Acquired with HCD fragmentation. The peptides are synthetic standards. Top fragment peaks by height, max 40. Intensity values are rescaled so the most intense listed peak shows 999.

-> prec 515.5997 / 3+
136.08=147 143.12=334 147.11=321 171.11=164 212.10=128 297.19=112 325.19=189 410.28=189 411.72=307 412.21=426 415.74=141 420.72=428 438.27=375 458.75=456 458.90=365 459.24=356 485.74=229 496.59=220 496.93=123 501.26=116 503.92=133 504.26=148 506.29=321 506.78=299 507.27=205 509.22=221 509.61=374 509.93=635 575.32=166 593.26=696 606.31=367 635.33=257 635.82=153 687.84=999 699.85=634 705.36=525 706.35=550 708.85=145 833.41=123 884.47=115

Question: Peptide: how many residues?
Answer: It has 12 residues.

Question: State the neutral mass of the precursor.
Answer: Neutral mass: 1543.777 Da; formula: (m/z − 1.00728) × 3.

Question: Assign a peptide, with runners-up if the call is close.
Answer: GLYKQDQHWLEK (99%)

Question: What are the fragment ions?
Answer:
687.84 → y10^2
509.93 → p-17^3
699.85 → b11^2
705.36 → b6
420.72 → y6^2
412.21 → y6-17^2
606.31 → y9^2
458.90 → y10^3
143.12 → a2
147.11 → y1
411.72 → y6-18^2
635.33 → b10^2
485.74 → b8^2
575.32 → y4
171.11 → b2
136.08 → Y immonium
833.41 → b7